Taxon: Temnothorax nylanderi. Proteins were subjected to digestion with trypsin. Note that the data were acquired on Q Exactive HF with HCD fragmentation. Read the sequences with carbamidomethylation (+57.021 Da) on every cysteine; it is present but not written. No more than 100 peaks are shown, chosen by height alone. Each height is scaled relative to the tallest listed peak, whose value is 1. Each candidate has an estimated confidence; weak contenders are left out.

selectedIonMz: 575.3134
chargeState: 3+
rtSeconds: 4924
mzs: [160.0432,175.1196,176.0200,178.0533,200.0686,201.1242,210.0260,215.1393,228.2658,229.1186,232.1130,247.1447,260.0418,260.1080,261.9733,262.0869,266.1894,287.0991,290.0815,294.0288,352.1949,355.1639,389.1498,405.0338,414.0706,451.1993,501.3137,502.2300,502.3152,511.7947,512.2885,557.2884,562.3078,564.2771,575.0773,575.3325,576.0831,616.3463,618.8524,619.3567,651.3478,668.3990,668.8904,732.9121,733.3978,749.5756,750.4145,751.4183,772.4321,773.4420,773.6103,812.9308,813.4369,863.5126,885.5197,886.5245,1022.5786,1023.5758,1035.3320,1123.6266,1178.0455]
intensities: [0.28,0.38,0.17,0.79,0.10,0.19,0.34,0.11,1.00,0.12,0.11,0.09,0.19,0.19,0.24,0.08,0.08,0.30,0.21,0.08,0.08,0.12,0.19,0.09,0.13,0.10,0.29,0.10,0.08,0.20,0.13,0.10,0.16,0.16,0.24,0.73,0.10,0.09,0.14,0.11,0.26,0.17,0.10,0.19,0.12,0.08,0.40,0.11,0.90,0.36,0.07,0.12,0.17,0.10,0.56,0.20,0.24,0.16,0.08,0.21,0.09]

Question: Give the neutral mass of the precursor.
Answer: Applying (m/z − 1.00728) × 3 yields 1722.918 Da.

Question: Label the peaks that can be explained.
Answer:
m/z 175.1196: y(1)
m/z 232.1130: a(2)
m/z 260.1080: b(2)
m/z 389.1498: b(3)
m/z 501.3137: y(4)
m/z 502.3152: y(4) iso1
m/z 511.7947: y(9) 2+
m/z 562.3078: y(10) 2+
m/z 616.3463: y(5)
m/z 618.8524: y(11) 2+
m/z 619.3567: y(11) 2+ iso1
m/z 668.3990: y(12) 2+
m/z 732.9121: y(13) 2+
m/z 772.4321: y(7)
m/z 773.4420: y(7) iso1
m/z 812.9308: y(14) 2+
m/z 813.4369: y(14) 2+ iso1
m/z 885.5197: y(8)
m/z 886.5245: y(8) iso1
m/z 1022.5786: y(9)
m/z 1023.5758: y(9) iso1
m/z 1123.6266: y(10)

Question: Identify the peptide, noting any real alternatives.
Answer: VCEVLTHLGVDVQVR
Chance of being right: 99%

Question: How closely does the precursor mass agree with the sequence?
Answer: The m/z calculates to 575.3102, so the error is +5.6 ppm.

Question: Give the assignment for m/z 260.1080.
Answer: The signal at m/z 260.1080 is annotated b(2): the first 2 residues (VC), charge 1+.

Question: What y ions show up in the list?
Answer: y1, y4, y5, y7, y8, y9, y10, y11, y12, y13 and y14.

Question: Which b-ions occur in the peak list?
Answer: b2 and b3.